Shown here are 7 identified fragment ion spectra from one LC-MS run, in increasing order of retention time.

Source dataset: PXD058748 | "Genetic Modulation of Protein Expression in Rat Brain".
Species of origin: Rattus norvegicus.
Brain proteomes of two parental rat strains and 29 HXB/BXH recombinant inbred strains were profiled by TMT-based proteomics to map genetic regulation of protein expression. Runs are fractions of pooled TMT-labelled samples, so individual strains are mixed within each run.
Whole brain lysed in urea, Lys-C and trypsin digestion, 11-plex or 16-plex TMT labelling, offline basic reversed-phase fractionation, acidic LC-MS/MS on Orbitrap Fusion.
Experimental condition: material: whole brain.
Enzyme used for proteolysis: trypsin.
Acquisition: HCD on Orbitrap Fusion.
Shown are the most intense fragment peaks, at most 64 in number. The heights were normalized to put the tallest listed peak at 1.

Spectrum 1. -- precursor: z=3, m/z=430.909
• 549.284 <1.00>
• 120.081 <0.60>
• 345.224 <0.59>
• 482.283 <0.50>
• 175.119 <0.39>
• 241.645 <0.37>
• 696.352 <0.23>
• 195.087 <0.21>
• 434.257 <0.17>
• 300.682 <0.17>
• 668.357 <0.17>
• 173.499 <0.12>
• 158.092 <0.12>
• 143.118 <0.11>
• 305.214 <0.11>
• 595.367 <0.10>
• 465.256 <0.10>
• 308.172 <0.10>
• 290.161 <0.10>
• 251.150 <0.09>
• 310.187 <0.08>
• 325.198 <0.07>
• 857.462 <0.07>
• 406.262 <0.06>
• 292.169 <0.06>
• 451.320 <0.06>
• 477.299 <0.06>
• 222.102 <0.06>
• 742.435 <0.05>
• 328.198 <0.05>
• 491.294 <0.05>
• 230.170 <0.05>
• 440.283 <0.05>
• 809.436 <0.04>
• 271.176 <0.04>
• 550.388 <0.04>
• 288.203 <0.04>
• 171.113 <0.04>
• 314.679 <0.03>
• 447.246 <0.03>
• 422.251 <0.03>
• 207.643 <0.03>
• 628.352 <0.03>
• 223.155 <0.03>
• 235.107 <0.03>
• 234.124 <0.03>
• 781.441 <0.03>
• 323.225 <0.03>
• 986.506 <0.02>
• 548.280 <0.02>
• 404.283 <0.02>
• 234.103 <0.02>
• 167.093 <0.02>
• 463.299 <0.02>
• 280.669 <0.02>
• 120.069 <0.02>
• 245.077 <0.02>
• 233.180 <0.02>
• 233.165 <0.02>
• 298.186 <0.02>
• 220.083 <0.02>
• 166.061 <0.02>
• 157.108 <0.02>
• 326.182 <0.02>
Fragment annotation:
ion	m/z
y1	175.12
y2	288.20
y3	345.22
y4	482.28
y4++	241.65
y5	595.37
y5++	298.19
y6	742.44
y7	857.46
b1	434.26
b2	549.28
b3	696.35
b4	809.44
y1-H2O	157.11
y1-NH3	158.09
y2-NH3	271.18
y3-NH3	328.20
y4-NH3	465.26
a1	406.26
a3	668.36
a4	781.44
internal GL-CO	143.12
internal HG-CO	167.09
internal GL	171.11
internal HG	195.09
internal LH-CO	223.16
internal LH	251.15
internal LHG	308.17
imm. F	120.08
tag ion	305.21
Hits: {"[+304.2071]-EDFLHGLR": "99%"}
Share of listed intensity explained: 79% | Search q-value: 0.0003 | Source protein: Protein O-mannose kinase (Pomk, Q4V8A9) | Neutral mass: 1289.705 Da

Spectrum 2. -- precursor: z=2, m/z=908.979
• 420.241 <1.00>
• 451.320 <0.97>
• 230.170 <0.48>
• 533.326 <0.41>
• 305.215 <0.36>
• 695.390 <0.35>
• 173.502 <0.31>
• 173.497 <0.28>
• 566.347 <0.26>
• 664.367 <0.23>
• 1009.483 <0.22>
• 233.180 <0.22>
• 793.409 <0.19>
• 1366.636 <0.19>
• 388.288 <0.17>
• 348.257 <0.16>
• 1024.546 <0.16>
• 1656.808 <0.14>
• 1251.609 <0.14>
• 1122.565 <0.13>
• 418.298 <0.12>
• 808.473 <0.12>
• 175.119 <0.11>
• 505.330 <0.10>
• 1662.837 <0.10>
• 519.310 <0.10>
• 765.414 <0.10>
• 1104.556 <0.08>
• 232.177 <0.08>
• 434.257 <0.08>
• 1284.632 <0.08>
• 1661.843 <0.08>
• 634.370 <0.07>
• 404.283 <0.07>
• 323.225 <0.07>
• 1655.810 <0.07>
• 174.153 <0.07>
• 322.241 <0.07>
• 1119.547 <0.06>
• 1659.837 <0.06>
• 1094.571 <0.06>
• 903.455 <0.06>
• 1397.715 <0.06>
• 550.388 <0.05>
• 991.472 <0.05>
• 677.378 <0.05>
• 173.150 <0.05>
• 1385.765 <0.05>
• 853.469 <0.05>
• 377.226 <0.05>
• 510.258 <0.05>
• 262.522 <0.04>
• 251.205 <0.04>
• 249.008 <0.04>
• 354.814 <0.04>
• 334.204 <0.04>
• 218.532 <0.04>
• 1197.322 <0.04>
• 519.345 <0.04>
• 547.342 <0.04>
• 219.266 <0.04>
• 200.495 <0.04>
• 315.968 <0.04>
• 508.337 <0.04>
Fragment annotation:
ion	m/z
y1	451.32
y2	566.35
y3	695.39
y4	808.47
y6	1024.55
y8	1284.63
y9	1397.72
b1	420.24
b2	533.33
b3	664.37
b4	793.41
b6	1009.48
b7	1122.57
b8	1251.61
b9	1366.64
y3-H2O	677.38
b6-H2O	991.47
b7-H2O	1104.56
a2	505.33
a4	765.41
a7	1094.57
tag ion	305.22
Hits: {"[+304.2071]-DIMEDTIEDK[+304.2071]": "99%"}
Share of listed intensity explained: 58% | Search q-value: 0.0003 | Source protein: Syntaxin-binding protein 1 (Stxbp1, P61765) | Neutral mass: 1815.943 Da

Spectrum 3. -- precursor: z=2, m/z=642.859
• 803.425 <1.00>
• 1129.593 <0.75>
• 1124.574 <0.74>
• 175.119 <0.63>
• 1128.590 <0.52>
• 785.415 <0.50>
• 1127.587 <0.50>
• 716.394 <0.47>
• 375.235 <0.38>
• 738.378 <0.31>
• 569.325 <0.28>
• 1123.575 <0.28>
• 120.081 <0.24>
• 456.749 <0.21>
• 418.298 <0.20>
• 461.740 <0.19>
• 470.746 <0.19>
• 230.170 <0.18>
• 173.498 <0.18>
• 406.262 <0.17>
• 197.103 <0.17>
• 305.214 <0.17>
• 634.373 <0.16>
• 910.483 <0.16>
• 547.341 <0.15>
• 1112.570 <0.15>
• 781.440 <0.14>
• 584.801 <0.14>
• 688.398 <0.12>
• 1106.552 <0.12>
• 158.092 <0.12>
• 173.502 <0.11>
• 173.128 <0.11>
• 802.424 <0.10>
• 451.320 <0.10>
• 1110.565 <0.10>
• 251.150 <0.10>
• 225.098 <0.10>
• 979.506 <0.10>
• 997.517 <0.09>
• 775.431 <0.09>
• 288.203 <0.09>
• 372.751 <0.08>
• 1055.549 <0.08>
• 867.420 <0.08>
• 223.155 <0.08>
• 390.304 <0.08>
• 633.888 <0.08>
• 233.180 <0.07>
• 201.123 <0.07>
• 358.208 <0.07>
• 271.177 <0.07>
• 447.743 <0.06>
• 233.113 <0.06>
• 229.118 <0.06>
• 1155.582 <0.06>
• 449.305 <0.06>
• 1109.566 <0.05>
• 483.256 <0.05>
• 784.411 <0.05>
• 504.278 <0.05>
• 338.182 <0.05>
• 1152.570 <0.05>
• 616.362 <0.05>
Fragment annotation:
ion	m/z
y1	175.12
y2	288.20
y3	375.24
y4	504.28
y6	738.38
y7	867.42
b1	418.30
b2	547.34
b3	634.37
b4	781.44
b5	910.48
b6	997.52
y1-NH3	158.09
y2-NH3	271.18
y3-NH3	358.21
b3-H2O	616.36
b6-H2O	979.51
a1	390.30
imm. F	120.08
tag ion	305.21
Hits: {"[+304.2071]-LESFESLR": "99%"}
Share of listed intensity explained: 28% | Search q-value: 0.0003 | Source protein: Rho guanine nucleotide exchange factor 2 (Arhgef2, Q5FVC2) | Neutral mass: 1283.703 Da

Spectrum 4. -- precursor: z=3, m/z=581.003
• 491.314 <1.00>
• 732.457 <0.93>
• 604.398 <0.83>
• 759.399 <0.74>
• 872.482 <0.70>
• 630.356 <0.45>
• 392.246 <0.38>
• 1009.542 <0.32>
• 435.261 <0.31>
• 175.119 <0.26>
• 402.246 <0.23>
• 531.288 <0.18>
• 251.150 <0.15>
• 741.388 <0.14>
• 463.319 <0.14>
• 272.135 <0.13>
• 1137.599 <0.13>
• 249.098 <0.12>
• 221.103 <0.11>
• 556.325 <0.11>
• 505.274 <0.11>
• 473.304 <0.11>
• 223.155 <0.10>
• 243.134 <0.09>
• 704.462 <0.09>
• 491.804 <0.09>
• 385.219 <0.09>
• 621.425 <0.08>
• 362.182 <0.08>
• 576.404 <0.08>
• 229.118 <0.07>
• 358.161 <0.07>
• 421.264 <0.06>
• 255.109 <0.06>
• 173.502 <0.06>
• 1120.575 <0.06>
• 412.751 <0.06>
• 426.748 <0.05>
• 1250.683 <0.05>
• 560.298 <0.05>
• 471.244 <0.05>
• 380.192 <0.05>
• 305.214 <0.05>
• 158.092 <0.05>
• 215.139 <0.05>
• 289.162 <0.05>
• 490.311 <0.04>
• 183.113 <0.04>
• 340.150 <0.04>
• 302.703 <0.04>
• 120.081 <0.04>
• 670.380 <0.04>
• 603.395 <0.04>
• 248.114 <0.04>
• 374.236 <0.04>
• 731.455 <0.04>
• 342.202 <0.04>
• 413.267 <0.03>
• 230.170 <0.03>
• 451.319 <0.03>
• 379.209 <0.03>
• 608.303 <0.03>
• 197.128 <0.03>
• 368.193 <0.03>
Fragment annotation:
ion	m/z
y1	175.12
y2	289.16
y3	402.25
y4	531.29
y5	630.36
y6	759.40
y7	872.48
y8	1009.54
y8++	505.27
y9	1137.60
y10	1250.68
b1	392.25
b2	491.31
b3	604.40
b4	732.46
b5++	435.26
b6++	491.80
b7++	556.33
b9++	670.38
y1-NH3	158.09
y2-NH3	272.14
y3-NH3	385.22
y6-H2O	741.39
y9-NH3	1120.58
y9-H2O++	560.30
b2-H2O	473.30
b5-NH3++	426.75
a2	463.32
a3	576.40
a4	704.46
internal LE-CO	215.14
internal HL-CO	223.16
internal EV	229.12
internal LE	243.13
internal HL	251.15
internal EVE-H2O	340.15
internal LEV	342.20
internal EVE	358.16
internal HLE-H2O	362.18
internal IQH	379.21
internal HLE	380.19
internal LEVE	471.24
tag ion	305.21
Hits: {"[+304.2071]-SVIQHLEVELNR": "99%"}
Share of listed intensity explained: 89% | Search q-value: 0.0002 | Source protein: Kinesin heavy chain isoform 5C (Kif5c, P56536) | Neutral mass: 1739.987 Da

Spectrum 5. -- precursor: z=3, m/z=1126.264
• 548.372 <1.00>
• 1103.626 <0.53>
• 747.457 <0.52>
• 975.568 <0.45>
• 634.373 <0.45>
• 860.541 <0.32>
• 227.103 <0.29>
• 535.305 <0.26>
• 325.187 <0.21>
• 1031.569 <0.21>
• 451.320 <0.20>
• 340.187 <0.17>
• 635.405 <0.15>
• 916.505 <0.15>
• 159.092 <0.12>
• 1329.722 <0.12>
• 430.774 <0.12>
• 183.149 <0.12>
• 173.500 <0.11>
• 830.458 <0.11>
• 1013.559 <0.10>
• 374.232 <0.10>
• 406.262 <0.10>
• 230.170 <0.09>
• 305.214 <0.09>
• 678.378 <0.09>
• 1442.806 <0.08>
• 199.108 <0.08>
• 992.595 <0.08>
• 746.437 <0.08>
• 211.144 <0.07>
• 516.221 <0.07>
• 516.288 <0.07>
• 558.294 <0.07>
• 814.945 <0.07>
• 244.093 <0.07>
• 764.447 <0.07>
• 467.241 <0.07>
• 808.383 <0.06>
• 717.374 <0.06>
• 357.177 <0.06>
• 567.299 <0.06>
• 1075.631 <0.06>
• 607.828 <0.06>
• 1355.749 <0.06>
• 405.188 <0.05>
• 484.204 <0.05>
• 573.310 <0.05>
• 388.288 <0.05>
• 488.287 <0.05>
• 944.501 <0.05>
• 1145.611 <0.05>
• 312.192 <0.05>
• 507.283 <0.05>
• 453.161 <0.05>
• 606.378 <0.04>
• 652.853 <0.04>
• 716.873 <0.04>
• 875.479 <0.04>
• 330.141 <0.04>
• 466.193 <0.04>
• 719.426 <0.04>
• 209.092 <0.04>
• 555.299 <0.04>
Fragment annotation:
ion	m/z
y1	451.32
y2	548.37
y3	635.41
y4	764.45
b1	406.26
b2	535.31
b3	634.37
b4	747.46
b5	860.54
b6	975.57
b7	1103.63
b9	1329.72
b10	1442.81
y4-H2O	746.44
y7-CH4SO	1031.57
y8-CH4SO	1145.61
y10-CH4SO	1355.75
a3	606.38
a7	1075.63
internal PI-CO	183.15
internal PE-CO	199.11
internal PE-H2O	209.09
internal PI	211.14
internal PE	227.10
internal DQ	244.09
internal PIN	325.19
internal GSGQ	330.14
internal PEI	340.19
internal LDQ	357.18
imm. W	159.09
tag ion	305.21
Hits: {"[+304.2071]-TEVLLDQPEIWGSGQPINPSM[+15.9949]ESPK[+304.2071]": "90%"}
Share of listed intensity explained: 73% | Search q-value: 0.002 | Source protein: SH3-containing GRB2-like protein 3-interacting protein 1 (Sgip1, P0DJJ3) | Neutral mass: 3375.770 Da

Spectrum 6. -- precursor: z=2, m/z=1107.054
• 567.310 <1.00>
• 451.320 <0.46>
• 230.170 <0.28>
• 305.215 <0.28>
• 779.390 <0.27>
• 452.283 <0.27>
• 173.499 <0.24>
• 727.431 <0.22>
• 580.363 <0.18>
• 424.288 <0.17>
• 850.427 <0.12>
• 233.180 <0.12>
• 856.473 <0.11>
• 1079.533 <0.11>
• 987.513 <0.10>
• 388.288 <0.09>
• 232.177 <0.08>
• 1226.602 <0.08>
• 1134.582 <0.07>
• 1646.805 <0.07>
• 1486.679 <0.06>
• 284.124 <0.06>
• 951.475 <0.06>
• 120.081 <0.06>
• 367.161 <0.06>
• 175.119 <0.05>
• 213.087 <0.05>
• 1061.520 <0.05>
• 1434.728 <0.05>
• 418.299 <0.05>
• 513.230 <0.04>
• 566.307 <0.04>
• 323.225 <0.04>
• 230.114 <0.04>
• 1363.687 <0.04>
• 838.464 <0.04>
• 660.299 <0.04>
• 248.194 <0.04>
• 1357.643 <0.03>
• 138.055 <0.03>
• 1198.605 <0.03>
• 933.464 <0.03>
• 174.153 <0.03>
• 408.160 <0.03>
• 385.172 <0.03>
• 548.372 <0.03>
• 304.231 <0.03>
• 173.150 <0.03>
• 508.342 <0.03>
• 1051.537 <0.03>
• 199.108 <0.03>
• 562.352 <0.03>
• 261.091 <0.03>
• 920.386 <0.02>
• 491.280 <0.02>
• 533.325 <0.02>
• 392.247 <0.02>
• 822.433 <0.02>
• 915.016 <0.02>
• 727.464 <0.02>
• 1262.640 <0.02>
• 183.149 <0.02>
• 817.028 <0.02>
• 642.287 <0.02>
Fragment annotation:
ion	m/z
y1	451.32
y2	580.36
y3	727.43
y4	856.47
y5	987.51
y6	1134.58
y7	1262.64
y8	1363.69
y9	1434.73
y11	1646.81
b1	452.28
b2	567.31
b4	779.39
b5	850.43
b6	951.48
b7	1079.53
b8	1226.60
b9	1357.64
b10	1486.68
y2-H2O	562.35
y4-H2O	838.46
b6-H2O	933.46
b7-H2O	1061.52
a1	424.29
a5	822.43
a7	1051.54
a8	1198.61
internal DP	213.09
internal TQ	230.11
internal ME	261.09
internal PDA	284.12
internal PDAT	385.17
internal FME	408.16
internal PDATQ	513.23
internal PDATQF	660.30
imm. F	120.08
tag ion	305.22
Hits: {"[+304.2071]-FDPDATQFMEFEK[+304.2071]": "99%"}
Share of listed intensity explained: 75% | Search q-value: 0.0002 | Neutral mass: 2212.093 Da

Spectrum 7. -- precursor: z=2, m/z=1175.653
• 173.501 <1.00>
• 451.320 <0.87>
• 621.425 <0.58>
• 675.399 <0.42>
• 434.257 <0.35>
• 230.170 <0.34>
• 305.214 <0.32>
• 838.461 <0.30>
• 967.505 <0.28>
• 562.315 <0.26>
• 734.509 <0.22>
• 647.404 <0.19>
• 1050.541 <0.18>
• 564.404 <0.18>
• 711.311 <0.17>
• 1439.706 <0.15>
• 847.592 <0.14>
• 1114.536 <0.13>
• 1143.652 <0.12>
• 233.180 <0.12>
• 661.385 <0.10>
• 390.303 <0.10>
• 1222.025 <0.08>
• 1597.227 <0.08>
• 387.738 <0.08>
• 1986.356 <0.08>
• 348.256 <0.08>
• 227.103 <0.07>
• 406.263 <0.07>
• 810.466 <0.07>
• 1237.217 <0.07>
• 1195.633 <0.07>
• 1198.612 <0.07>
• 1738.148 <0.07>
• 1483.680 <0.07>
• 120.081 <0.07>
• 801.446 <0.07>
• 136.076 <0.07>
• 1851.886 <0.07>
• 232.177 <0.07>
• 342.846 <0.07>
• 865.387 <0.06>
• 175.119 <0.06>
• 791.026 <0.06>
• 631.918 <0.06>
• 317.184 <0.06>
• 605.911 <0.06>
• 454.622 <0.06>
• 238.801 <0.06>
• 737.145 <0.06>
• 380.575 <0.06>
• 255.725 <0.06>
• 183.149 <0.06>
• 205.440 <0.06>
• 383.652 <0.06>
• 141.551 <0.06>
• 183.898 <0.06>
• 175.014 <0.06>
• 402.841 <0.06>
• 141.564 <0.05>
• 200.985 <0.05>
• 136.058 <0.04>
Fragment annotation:
ion	m/z
y1	451.32
y2	564.40
y3	621.43
y4	734.51
y5	847.59
b1	434.26
b2	562.32
b3	675.40
b4	838.46
b5	967.51
b6	1114.54
b6-CH4SO	1050.54
b9-CH4SO	1439.71
a1	406.26
a3	647.40
a4	810.47
parent-CH4SO++	1143.65
imm. F	120.08
imm. Y	136.08
tag ion	305.21
Hits: {"[+304.2071]-EQLYEM[+15.9949]FQNILGIK[+304.2071]": "99%"}
Share of listed intensity explained: 55% | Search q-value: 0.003 | Source protein: Calcium-dependent secretion activator 1 (Cadps, Q62717) | Neutral mass: 2349.291 Da